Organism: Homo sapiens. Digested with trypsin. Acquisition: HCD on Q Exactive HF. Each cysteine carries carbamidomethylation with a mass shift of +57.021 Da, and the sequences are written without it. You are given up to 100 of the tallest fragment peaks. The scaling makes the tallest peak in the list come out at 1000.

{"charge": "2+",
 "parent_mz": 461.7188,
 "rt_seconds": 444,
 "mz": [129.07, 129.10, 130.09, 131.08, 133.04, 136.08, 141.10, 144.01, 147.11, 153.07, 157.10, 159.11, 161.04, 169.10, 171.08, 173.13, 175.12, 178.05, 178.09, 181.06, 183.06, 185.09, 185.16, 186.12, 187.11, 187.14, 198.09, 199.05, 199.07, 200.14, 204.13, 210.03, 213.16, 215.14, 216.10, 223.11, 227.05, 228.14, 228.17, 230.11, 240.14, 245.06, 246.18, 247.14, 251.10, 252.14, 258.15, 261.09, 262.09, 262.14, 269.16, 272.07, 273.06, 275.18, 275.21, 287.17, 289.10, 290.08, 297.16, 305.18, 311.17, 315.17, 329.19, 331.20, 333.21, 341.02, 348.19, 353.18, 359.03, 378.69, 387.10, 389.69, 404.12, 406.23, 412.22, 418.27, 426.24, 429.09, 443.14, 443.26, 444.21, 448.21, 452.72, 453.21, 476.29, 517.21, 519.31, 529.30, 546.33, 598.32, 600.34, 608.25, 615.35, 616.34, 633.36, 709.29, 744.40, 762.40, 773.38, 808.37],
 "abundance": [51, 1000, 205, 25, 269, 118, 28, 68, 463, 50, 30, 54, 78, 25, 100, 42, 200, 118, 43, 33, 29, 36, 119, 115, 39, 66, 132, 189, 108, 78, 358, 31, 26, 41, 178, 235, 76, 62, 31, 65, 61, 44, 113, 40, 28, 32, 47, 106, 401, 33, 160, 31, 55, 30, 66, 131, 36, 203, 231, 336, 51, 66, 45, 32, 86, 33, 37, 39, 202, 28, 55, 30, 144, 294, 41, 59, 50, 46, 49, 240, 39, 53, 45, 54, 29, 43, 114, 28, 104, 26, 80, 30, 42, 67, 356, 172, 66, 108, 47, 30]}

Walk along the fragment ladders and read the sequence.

The precursor m/z of 461.7188 at charge 2+ translates to a neutral mass of 921.423 Da.

Start at 19.018 (water plus a proton) and follow the y series from the C-terminus:
y1 147.11: +128.09 = K
y2 204.13: +57.02 = G
y3 305.18: +101.05 = T
y4 406.23: +101.05 = T
y5 519.31: +113.08 = L/I
y6 633.36: +114.05 = N
y7 762.40: +129.04 = E
From the end of the y ladder to the whole peptide (MH+): 160.03 = C(+57.02)

b series, read from the N-terminus, beginning at a proton (1.007):
b2 290.08: +289.07 = perhaps C(+57.02) + E (order unknown)
b3 404.12: +114.04 = N

Assigned peptide CENLTTGK, theoretical mass 921.423 Da. The steps do not tell L from I, so the letters chosen there are not shown by the ladders.

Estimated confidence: confident, 99%
What each peak is: 129.10 is y(1)-H2O, 130.09 is y(1)-NH3, 133.04 is a(1), 147.11 is y(1), 186.12 is y(2)-H2O, 187.11 is y(2)-NH3, 204.13 is y(2), 262.09 is a(2), 272.07 is b(2)-H2O, 287.17 is y(3)-H2O, 290.08 is b(2), 305.18 is y(3), 387.10 is b(3)-NH3, 404.12 is b(3), 406.23 is y(4), 452.72 is prec-H2O++, 519.31 is y(5), 615.35 is y(6)-H2O, 633.36 is y(6), 762.40 is y(7)